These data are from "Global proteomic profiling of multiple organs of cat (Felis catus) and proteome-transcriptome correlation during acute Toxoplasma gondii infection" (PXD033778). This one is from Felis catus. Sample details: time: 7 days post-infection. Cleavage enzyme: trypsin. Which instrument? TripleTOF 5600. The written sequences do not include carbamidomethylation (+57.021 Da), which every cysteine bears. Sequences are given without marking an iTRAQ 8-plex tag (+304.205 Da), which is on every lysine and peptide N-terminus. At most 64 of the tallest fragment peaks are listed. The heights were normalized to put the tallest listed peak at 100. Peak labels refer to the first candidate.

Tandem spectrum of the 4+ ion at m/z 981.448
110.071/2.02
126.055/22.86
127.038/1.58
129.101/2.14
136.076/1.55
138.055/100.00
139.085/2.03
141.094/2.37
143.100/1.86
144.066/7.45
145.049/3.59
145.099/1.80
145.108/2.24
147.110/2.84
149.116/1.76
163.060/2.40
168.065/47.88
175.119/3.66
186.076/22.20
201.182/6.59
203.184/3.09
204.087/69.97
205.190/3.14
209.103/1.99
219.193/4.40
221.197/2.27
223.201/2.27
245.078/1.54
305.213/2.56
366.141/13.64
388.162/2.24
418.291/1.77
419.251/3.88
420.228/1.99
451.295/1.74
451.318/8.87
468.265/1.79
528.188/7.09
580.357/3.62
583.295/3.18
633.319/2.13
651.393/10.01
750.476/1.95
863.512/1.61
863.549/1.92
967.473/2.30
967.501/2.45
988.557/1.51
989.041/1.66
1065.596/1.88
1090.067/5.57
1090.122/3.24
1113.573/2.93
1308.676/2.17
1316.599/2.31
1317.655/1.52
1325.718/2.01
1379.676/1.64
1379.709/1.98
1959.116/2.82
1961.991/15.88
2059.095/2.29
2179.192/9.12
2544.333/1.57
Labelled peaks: 451.318 is y1, 580.357 is y2, 651.393 is y3, 750.476 is y4, 863.549 is y5, 1065.596 is y7, 419.251 is b1, 1113.573 is b7, 1325.718 is b9, 1308.676 is b9-NH3, 1379.709 is b10-NH3, 138.055 is HexNAc fragment, 144.066 is HexNAc fragment, 168.065 is HexNAc-2H2O, 186.076 is HexNAc-H2O, 204.087 is HexNAc, 366.141 is HexHexNAc, 528.188 is Hex2HexNAc, 988.557 is Y0++, 2179.192 is Y1, 2544.333 is Y3, 305.213 is tag ion
Candidate: N(+1946.69)MTLFSDLVAEK (prob. 90%)
Modifications: an N-glycan of composition HexNAc4Hex7 on N1
Calculated monoisotopic mass: 3921.7782 Da
Matched intensity: 70%
Bond coverage: 7 of 11
Organism: Felis catus
Precursor neutral mass: 3921.763 Da
Order not fixed by the main ion series: M2-F5, S6-D7